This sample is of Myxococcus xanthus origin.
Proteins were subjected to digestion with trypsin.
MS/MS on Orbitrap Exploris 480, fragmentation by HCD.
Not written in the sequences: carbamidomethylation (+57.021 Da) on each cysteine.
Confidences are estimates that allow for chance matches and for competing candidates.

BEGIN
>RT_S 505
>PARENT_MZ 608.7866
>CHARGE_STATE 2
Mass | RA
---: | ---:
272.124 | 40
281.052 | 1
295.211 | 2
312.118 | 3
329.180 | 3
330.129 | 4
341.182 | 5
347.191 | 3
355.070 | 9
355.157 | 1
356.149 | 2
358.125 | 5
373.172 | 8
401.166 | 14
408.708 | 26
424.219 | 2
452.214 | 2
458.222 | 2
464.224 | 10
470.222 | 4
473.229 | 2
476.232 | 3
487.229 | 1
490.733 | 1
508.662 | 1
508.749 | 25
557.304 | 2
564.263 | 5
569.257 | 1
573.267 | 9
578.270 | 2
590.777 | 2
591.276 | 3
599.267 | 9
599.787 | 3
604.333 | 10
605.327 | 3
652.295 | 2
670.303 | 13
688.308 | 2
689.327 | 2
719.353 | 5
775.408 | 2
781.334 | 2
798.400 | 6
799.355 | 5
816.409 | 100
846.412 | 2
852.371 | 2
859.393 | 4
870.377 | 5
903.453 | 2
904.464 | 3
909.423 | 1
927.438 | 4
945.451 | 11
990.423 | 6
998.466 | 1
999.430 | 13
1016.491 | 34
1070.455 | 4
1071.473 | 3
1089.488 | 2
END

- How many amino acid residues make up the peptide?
  Its length is 11 residues.

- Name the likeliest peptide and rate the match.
  1. AEAEPDKEEAK [near certain]

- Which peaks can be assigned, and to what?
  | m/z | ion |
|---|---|
| 816.409 | y7 |
| 272.124 | b3 |
| 1016.491 | y9 |
| 408.708 | y7 2+ |
| 508.749 | y9 2+ |
| 401.166 | b4 |
| 999.430 | b9 |
| 670.303 | int PDKEEA |
| 945.451 | y8 |
| 604.333 | y5 |
| 464.224 | y8-H2O 2+ |
| 599.267 | int PDKEE |
| 573.267 | y10 2+ |
| 373.172 | a4 |
| 798.400 | y7-H2O |
| 564.263 | y10-H2O 2+ |
| 341.182 | int PDK |
| 870.377 | b8 |
| 719.353 | y6 |
| 1070.455 | b10 |
| 927.438 | y8-H2O |
| 330.129 | int EAE |
| 470.222 | int EPDK |
| 329.180 | y3-H2O |
| 599.787 | precursor-H2O 2+ |
| 476.232 | y4 |
| 347.191 | y3 |
| 312.118 | int EAE-H2O |
| 473.229 | y8 2+ |
| 852.371 | b8-H2O |
| 458.222 | y4-H2O |
| 998.466 | y9-H2O |

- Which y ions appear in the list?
  y3, y4, y5, y6, y7, y8, y9 and y10.

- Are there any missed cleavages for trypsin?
  Cleavage did not occur after K7; the total is 1.